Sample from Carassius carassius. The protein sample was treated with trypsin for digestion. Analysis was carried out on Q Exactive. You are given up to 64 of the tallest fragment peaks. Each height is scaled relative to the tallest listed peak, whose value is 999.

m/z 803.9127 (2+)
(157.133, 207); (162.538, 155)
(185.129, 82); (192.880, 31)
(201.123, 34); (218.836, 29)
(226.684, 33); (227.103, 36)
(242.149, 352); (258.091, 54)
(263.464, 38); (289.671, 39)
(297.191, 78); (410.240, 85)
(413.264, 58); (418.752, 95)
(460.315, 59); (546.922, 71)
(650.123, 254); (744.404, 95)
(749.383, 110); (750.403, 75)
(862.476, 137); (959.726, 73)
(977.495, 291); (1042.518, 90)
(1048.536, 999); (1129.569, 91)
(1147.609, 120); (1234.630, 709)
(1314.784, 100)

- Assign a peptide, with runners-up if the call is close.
  AIGMSVADLC[Carbamidomethyl]ESILK - very strong, 99%

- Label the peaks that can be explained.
  * 157.133 = a2
* 185.129 = b2
* 201.123 = int. SI
* 242.149 = b3
* 460.315 = y4
* 749.383 = y6
* 862.476 = y7
* 977.495 = y8
* 1048.536 = y9
* 1147.609 = y10
* 1234.630 = y11

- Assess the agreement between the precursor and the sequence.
  Error +0.1 ppm vs. calculated m/z 803.9126.